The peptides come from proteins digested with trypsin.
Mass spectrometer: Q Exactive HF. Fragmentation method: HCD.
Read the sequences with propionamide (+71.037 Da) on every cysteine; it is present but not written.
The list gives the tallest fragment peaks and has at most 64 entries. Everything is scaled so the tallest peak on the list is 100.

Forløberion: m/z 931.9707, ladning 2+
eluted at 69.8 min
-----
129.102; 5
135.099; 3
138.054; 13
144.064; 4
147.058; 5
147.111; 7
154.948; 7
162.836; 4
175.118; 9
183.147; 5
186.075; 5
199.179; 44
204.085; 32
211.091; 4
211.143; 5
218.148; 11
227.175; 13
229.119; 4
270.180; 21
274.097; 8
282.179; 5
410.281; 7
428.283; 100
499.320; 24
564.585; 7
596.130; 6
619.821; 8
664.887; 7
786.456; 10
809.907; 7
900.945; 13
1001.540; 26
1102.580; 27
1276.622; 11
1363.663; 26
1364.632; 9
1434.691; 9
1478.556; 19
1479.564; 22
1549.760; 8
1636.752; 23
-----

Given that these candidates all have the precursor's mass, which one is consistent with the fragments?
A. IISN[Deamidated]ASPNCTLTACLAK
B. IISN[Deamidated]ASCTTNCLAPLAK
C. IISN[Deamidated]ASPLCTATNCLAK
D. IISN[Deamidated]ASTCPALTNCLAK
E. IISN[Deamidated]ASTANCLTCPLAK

B, that is, IISN[Deamidated]ASCTTNCLAPLAK.

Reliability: good, 95%
Fragment annotation:
- 129.10: y1-H2O+
- 147.11: y1+
- 183.15: internal PL-CO
- 199.18: a2+
- 211.14: internal PL
- 218.15: y2+
- 227.18: b2+
- 282.18: internal LAP
- 428.28: y4+
- 499.32: y5+
- 786.46: y7+
- 1001.54: y9+
- 1102.58: y10+
- 1276.62: y11+
- 1363.66: y12+
- 1364.63: b12+
- 1434.69: y13+
- 1636.75: y15+